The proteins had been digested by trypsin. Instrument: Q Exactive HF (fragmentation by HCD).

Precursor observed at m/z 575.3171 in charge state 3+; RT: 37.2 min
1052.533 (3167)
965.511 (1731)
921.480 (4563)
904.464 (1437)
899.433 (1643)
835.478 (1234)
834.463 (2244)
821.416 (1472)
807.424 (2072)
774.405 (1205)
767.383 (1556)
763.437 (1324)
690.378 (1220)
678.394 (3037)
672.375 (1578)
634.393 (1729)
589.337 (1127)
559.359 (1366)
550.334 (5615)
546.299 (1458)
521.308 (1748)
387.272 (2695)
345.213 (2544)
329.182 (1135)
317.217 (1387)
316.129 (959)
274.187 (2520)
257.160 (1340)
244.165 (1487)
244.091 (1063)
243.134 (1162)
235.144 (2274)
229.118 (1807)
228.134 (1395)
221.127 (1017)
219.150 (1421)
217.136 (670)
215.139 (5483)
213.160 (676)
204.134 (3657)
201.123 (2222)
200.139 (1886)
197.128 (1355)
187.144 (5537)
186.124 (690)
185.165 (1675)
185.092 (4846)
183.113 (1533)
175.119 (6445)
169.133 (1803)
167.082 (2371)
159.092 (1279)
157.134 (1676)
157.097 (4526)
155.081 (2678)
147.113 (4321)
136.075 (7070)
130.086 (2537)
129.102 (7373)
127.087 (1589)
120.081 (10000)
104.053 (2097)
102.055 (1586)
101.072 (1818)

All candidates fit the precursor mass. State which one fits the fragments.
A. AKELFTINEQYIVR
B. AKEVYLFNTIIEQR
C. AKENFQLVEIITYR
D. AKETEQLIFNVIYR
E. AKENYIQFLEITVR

Answer: A

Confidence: 99%
Peak assignments: 120.08 (imm. F) | 136.08 (imm. Y) | 175.12 (y1) | 550.33 (y4) | 921.48 (y7) | 678.39 (y5) | 387.27 (y3) | 274.19 (y2) | 807.42 (y6) | 200.14 (b2) | 101.07 (imm. Q) | 102.06 (imm. E) | 672.38 (b6-18) | 183.11 (b2-17) | 904.46 (y7-17) | 257.16 (y2-17) | 690.38 (b6) | 329.18 (b3) | 589.34 (b5)